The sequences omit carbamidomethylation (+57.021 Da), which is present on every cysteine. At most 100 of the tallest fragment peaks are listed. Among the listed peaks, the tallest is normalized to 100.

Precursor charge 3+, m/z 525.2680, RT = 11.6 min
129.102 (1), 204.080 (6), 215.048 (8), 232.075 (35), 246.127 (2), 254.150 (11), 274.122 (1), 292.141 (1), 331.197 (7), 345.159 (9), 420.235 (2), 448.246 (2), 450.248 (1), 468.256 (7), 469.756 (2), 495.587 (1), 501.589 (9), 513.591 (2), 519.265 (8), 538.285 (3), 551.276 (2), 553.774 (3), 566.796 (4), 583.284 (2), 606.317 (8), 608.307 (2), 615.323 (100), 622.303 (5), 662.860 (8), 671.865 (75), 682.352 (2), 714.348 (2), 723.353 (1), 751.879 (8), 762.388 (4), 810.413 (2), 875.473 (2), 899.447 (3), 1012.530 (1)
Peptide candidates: {"ACLPGHKQVDHPSK": 0.99}
Modified residues: only the fixed ones
Formula: C67H108N22O20S
Theoretical neutral mass: 1572.7831 Da
Intensity explained: 89%
Bond coverage: 12 of 13
Precursor neutral mass: 1572.782 Da
Order not shown by the fragments: P12-S13
Fragment ions: y1-H2O (129.102), a2 (204.080), b2 (232.075), internal CL-CO (246.127), internal CL (274.122), internal PGH (292.141), y3 (331.197), b3 (345.159), internal PGHK (420.235), y12³⁺ (448.246), y4-H2O (450.248), y4 (468.256), y8²⁺ (469.756), y13³⁺ (501.589), prec-H2O³⁺ (519.265), y9²⁺ (538.285), b10²⁺ (553.774), y10²⁺ (566.796), y5 (583.284), y11-H2O²⁺ (606.317), y11²⁺ (615.323), b11²⁺ (622.303), y12-H2O²⁺ (662.860), y12²⁺ (671.865), y6 (682.352), b13²⁺ (714.348), y13²⁺ (751.879), y7 (810.413)

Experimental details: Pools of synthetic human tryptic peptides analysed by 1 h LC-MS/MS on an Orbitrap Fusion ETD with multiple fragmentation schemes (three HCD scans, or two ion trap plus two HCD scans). Experimental condition: run type: standard. Ion dissociation was performed by HCD. The peptides are synthetic standards.